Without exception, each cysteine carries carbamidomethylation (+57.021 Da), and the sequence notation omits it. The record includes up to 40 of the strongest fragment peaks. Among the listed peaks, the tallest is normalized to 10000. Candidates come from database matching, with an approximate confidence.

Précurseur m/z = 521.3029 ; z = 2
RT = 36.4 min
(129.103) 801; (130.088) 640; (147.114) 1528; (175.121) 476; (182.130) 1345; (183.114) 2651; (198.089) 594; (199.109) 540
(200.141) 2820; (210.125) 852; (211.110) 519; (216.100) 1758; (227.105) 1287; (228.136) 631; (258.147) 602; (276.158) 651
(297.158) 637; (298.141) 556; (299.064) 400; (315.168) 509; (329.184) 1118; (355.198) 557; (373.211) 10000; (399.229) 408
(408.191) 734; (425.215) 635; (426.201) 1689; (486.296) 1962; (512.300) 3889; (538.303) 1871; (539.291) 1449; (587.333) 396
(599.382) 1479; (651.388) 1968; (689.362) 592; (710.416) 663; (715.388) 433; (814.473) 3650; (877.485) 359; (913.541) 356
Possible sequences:
1. QVSQLLPEK	0.99
Mods: none
Monoisotopic mass: 1040.5866 Da
Precursor mass error: +4.4 ppm
Intensity explained: 87%
Cleavages seen: 8 of 8
Residues whose order the peaks leave open: none
Labelled peaks: 129.103 y1-H2O | 130.088 y1-NH3 | 147.114 y1 | 198.089 int. SQ-H2O | 199.109 int. PE-CO | 200.141 a2 | 210.125 b2-H2O | 211.110 b2-NH3 | 216.100 int. SQ | 227.105 int. PE | 228.136 b2 | 258.147 y2-H2O | 276.158 y2 | 297.158 b3-H2O | 298.141 b3-NH3 | 315.168 b3 | 329.184 int. SQL | 355.198 y3-H2O | 373.211 y3 | 399.229 y7-NH3++ | 425.215 b4-H2O | 426.201 b4-NH3 | 486.296 y4 | 512.300 p-H2O++ | 538.303 b5-H2O | 539.291 b5-NH3 | 599.382 y5 | 651.388 b6-H2O | 710.416 y6-NH3 | 814.473 y7 | 877.485 b8-H2O | 913.541 y8

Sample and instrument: The origin of the sample is Homo sapiens. The spectra were recorded with HCD fragmentation.